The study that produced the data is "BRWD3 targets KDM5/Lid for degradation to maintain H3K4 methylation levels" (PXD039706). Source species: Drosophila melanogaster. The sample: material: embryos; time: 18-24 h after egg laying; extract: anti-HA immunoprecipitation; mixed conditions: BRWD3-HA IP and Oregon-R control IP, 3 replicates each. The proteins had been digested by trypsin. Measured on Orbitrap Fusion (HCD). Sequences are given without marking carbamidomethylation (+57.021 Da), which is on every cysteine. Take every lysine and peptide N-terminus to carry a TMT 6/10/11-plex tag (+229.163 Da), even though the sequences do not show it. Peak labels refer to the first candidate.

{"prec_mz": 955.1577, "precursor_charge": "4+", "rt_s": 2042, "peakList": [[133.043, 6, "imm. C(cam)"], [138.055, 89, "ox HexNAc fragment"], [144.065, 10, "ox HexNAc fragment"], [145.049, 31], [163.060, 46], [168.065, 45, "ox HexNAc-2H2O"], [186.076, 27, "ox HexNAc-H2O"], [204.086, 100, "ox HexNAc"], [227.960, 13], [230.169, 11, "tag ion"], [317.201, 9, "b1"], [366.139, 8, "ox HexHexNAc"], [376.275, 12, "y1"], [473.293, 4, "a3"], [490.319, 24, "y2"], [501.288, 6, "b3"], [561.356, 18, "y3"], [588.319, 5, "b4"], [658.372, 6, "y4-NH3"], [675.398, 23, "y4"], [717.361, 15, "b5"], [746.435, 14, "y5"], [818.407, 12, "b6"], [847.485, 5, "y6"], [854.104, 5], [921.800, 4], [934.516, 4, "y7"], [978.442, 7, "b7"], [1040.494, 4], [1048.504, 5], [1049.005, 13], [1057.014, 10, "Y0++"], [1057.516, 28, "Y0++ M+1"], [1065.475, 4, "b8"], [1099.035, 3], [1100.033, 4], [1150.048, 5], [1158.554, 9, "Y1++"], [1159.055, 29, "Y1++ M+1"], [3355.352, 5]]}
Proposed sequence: SPSSETCSN(+1702.58)STANANK at M+2 (90%)
Modifications: an N-glycan of composition HexNAc2Hex8 on N9; Monoisotopic mass: 3814.5972 Da; Cleavages seen: 14 of 15; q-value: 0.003; Protein's organism: Drosophila melanogaster